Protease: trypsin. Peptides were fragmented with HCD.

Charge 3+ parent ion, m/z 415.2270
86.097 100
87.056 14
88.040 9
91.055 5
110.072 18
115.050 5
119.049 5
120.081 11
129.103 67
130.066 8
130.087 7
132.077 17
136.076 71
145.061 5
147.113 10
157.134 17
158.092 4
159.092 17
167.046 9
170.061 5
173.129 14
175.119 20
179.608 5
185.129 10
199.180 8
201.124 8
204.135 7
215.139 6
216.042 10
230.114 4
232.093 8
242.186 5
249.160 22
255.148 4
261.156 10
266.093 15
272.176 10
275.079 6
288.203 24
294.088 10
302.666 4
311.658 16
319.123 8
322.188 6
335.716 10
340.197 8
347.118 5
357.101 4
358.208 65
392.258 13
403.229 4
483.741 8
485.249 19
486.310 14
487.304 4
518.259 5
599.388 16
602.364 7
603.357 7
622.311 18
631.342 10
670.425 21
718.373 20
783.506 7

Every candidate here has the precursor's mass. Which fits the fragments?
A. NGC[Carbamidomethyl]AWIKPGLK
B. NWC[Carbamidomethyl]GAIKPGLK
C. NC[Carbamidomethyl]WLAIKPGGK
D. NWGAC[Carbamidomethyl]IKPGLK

Best fit: C

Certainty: 99%
Marked peaks: 86.097 [Imm-L/I], 129.103 [y1-H2O], 358.208 [y4], 670.425 [y7], 159.092 [Imm-W], 599.388 [y6], 87.056 [a1], 392.258 [y8++], 147.113 [y1], 335.716 [y7++], 261.156 [y3], 340.197 [y4-H2O], 130.087 [y1-NH3], 204.135 [y2], 783.506 [y8], 275.079 [b2], 179.608 [y4++]